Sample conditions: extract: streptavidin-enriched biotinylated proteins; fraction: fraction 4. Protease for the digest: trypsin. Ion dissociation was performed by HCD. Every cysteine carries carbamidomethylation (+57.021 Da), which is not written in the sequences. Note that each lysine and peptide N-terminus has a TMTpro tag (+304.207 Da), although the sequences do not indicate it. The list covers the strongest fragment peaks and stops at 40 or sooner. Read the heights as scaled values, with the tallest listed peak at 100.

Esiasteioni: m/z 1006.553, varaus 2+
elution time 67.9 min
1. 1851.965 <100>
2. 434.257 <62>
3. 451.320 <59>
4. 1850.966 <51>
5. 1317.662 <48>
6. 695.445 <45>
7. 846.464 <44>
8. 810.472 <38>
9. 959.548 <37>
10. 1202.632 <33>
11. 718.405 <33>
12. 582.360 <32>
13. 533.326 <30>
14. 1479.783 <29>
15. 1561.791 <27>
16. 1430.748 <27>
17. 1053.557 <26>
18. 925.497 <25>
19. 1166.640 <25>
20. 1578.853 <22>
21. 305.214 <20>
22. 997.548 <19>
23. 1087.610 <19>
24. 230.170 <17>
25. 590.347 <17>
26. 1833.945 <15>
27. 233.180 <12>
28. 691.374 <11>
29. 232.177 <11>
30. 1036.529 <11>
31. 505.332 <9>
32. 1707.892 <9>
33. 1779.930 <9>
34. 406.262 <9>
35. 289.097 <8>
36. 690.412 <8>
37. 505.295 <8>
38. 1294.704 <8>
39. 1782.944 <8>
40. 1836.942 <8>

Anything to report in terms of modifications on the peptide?
No, nothing to report.

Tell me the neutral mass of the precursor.
Taking the proton mass 1.00728 off the m/z and then multiplying by 2 gives 2011.091 Da.

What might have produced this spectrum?
EVGQQLQDDLMK
Probability: 0.99

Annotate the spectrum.
b1 (434.257), y1 (451.320), b9 (1317.662), y3 (695.445), b5 (846.464), y4 (810.472), b6 (959.548), b8 (1202.632), b4 (718.405), y2 (582.360), b2 (533.326), y10 (1479.783), b11 (1561.791), b10 (1430.748), y6 (1053.557), y5 (925.497), y7 (1166.640), y11 (1578.853), tag ion (305.214), p-18^2 (997.548), b7 (1087.610), b3 (590.347), y6-17 (1036.529), a2 (505.332), a1 (406.262), a4 (690.412), y8 (1294.704)

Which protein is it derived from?
SLIT-ROBO Rho GTPase-activating protein 2 (Srgap2, Q91Z67), residues 144 to 155.

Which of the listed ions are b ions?
b1, b2, b3, b4, b5, b6, b7, b8, b9, b10 and b11.